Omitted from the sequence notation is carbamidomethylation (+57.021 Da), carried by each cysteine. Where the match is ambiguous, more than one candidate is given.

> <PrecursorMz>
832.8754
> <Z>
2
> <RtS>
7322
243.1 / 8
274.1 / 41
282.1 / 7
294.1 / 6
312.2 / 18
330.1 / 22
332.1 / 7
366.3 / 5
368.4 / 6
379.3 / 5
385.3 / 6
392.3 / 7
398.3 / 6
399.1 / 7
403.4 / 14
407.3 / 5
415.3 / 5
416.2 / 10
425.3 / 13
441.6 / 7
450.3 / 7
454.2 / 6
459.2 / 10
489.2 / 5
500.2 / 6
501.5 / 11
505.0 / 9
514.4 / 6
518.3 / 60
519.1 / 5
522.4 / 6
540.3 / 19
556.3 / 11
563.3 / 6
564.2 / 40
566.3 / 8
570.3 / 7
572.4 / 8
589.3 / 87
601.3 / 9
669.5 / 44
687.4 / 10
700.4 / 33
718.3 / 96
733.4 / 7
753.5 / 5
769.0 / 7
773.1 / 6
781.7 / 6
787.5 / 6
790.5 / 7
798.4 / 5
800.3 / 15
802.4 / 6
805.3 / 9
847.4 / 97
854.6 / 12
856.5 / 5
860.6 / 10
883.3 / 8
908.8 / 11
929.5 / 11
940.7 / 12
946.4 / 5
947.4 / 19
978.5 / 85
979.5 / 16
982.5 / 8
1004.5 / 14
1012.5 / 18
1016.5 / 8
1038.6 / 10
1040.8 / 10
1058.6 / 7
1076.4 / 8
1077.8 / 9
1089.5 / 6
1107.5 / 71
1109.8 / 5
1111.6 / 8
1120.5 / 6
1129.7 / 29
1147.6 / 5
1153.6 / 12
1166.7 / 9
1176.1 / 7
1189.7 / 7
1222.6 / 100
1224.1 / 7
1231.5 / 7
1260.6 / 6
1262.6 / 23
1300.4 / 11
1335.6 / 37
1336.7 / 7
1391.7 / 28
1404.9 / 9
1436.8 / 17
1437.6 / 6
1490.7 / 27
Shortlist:
- EVTLDEMEEADEVR (99%)
Modified residues: none | Chemical formula: C67H109N17O30S | Share of listed intensity explained: 63% | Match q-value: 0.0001
Interpreted peaks: 274.1 (y2 +VR), 403.4 (y3 +E), 518.3 (y4 +D), 589.3 (y5 +A), 718.3 (y6 +E), 847.4 (y7 +E), 978.5 (y8 +M), 1107.5 (y9 +E), 1222.6 (y10 +D), 1335.6 (y11 +L), 1436.8 (y12 +T), 330.1 (b3 +EVT), 687.4 (b6 +LDE), 947.4 (b8 +ME), 1076.4 (b9 +E), 1147.6 (b10 +A), 1262.6 (b11 +D), 1391.7 (b12 +E), 1490.7 (b13 +V), 385.3 (y3-H2O), 500.2 (y4-H2O), 572.4 (y5-NH3), 1089.5 (y9-H2O), 312.2 (b3-H2O), 425.3 (b4-H2O), 540.3 (b5-H2O), 669.5 (b6-H2O), 929.5 (b8-H2O), 1058.6 (b9-H2O), 415.3 (a4), 790.5 (a7), 519.1 (y4 isotope), 979.5 (y8 isotope), 1336.7 (y11 isotope), 1437.6 (y12 isotope)

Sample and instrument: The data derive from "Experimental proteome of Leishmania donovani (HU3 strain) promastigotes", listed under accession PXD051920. Sample from Leishmania donovani. Experimental condition: strain: HU3; material: promastigote cells; time: mid-logarithmic growth phase; medium: RPMI with 10% fetal bovine serum and hemin. The peptides result from digestion with trypsin. The mass spectrometer was LTQ Orbitrap Velos. Fragment masses are of low resolution, good to about 0.5 m/z.